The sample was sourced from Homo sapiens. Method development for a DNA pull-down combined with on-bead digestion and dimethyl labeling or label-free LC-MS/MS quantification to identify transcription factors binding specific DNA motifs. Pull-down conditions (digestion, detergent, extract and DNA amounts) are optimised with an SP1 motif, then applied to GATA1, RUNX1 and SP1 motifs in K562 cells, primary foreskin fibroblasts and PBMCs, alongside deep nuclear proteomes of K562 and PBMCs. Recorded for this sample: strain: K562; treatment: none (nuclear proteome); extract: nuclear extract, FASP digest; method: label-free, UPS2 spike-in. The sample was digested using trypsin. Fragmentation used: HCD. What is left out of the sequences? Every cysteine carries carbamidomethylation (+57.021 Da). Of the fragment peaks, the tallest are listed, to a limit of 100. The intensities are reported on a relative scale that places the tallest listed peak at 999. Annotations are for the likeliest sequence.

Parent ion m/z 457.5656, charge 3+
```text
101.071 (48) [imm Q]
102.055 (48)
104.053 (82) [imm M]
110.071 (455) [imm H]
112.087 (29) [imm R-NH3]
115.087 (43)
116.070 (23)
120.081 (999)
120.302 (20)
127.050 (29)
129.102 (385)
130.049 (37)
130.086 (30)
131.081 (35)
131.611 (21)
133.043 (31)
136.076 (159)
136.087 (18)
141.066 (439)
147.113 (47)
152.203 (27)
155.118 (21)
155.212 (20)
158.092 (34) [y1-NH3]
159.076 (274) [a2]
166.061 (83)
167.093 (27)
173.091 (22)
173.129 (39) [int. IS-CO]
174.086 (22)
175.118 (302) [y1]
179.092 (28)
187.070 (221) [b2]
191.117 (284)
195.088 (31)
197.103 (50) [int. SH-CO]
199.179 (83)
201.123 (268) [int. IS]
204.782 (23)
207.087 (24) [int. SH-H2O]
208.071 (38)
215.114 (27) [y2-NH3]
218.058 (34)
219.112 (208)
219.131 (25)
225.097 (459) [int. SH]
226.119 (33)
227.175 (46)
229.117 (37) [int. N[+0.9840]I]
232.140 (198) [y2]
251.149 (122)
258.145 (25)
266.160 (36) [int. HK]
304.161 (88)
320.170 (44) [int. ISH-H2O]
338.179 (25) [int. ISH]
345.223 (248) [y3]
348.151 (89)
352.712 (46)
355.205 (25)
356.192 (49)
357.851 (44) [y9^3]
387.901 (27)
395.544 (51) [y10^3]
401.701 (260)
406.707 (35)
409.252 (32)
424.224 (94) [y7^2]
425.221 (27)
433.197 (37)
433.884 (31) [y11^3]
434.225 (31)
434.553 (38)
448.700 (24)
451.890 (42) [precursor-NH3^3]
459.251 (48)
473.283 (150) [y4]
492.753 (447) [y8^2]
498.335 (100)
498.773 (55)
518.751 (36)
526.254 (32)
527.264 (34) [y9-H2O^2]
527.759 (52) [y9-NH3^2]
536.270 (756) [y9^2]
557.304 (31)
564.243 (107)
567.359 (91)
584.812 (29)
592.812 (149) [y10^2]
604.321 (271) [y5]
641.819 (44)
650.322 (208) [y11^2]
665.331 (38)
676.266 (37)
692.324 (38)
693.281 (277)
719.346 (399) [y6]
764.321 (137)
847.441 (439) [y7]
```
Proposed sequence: AN[+0.9840]ISHKDMQLGR (very strong, 99%)
Mods: deamidation on N2; Error: -1.6 ppm; Explained intensity: 53%; Organism: Homo sapiens; Neutral mass: 1369.675 Da; Stretches of unproven order: none